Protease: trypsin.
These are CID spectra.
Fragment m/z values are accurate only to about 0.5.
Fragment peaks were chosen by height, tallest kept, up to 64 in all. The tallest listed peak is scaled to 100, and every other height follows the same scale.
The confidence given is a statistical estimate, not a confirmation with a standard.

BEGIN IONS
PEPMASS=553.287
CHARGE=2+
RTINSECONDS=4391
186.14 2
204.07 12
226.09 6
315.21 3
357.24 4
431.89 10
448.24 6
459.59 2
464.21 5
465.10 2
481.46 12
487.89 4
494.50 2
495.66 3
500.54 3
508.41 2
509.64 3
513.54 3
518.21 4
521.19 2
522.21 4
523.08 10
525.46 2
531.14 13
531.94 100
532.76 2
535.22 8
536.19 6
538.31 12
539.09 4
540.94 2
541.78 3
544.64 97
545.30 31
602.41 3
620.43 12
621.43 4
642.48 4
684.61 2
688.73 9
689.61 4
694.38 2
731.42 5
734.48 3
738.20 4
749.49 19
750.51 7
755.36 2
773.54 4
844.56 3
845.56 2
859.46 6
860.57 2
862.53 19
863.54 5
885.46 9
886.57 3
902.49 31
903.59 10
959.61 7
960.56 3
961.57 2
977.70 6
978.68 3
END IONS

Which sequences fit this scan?
[+43.0058]-TVLERMEGK - 90%

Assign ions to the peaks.
y(2)	204.07
y(3)-H2O	315.21
b(3)	357.24
y(7) 2+	431.89
y(4)	464.21
y(8) 2+	481.46
parent-H2O 2+	544.64
y(5)-H2O	602.41
y(5)	620.43
y(5) M+1	621.43
b(5)	642.48
y(6)-H2O	731.42
y(6)	749.49
y(6) M+1	750.51
b(6)	773.54
y(7)-H2O	844.56
y(7)	862.53
y(7) M+1	863.54
b(7)-NH3	885.46
b(7)-NH3 M+1	886.57
b(7)	902.49
b(7) M+1	903.59
b(8)	959.61
b(8) M+1	960.56

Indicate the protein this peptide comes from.
Phosphoenolpyruvate-protein phosphotransferase (ptsI, P08838), residues 319 to 327.

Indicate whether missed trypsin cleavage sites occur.
The enzyme failed to cut after R5, giving a count of 1.